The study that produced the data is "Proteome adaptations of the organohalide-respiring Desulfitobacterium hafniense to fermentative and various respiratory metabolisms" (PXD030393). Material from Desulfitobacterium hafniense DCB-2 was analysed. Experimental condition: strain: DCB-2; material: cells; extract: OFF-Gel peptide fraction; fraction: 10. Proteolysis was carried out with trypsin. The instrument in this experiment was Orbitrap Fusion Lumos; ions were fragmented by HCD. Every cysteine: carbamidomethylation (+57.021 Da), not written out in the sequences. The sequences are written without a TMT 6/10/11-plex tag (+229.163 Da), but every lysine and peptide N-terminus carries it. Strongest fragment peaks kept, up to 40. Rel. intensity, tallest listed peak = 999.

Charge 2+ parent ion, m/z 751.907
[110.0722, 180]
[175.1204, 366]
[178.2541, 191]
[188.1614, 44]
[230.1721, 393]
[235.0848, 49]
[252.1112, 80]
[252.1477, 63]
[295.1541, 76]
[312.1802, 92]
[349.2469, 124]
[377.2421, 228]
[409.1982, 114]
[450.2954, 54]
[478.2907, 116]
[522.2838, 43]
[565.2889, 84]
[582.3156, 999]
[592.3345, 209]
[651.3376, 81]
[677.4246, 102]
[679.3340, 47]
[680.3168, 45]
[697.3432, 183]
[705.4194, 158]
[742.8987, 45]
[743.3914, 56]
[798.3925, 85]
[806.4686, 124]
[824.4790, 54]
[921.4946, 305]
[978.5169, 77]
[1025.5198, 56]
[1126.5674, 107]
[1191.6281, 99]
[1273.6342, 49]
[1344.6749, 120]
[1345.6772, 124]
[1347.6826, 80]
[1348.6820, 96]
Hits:
1. FTNLTN(+0.98)GVNHR (confidence 0.99)
Mods: deamidation on N6 | Elemental formula: C62[13C]4H104N19[15N]O20 | Calculated monoisotopic mass: 1501.7840 Da | Intensity explained: 81% | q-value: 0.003 | Protein match: Alpha-1,4 glucan phosphorylase (Dhaf_3199, B8G1G6) | Position in protein: 456-466 | Organism: Desulfitobacterium hafniense | Residues whose order the peaks leave open: V8-N9
Peak annotations:
y5 582.3156
intact tag 230.1721
y1 175.1204
b6 921.4946
b1 377.2421
b3 592.3345
y6 697.3432
immonium H 110.0722
b4 705.4194
b5 806.4686
a1 349.2469
b2 478.2907
y3-17 409.1982
y10 1126.5674
a4 677.4246
b9 1191.6281
y2 312.1802
y7 798.3925
y5-17 565.2889
int NH 252.1112
b7 978.5169
y2-17 295.1541
prec-17^2+ 743.3914
y9 1025.5198
a2 450.2954
prec-18^2+ 742.8987
y6-17 680.3168